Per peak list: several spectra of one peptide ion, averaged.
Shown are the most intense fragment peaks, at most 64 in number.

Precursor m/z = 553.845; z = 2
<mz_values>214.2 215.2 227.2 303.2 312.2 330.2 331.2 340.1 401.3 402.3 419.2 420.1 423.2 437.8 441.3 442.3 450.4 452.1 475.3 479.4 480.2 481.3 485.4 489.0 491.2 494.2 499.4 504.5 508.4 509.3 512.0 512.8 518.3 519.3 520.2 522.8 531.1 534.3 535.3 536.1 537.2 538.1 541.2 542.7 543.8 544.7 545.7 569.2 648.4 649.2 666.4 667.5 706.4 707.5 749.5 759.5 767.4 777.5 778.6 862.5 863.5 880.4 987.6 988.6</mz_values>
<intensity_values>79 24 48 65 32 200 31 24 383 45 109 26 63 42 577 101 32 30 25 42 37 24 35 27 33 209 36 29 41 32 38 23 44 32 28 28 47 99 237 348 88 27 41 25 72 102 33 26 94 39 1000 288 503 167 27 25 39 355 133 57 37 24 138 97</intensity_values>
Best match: LILTPPAAPLT
ID confidence: 99%
Runners-up: -
PTMs: none
Chemical formula: C53H91N11O14
Calculated monoisotopic mass: 1105.6747 Da
From protein: Hormone-sensitive lipase (Lipe, P15304)
Residues: 1058-1068
Order taken from the database: P5-A7, P9-L10
What each peak is: 227.2 b2, 330.2 y3, 401.3 y4, 402.3 y4 isotope, 423.2 b4-18, 441.3 b4, 442.3 b4 isotope, 544.7 parent-18^2, 648.4 y7-18, 666.4 y7, 667.5 y7 isotope, 706.4 b7, 707.5 b7 isotope, 759.5 b8-18, 767.4 y8, 777.5 b8, 778.6 b8 isotope, 862.5 y9-18, 863.5 y9-18 isotope, 987.6 b10, 988.6 b10 isotope

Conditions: Derived from Rattus norvegicus. Fragmentation method: CID. Fragment m/z values are accurate only to about 0.5.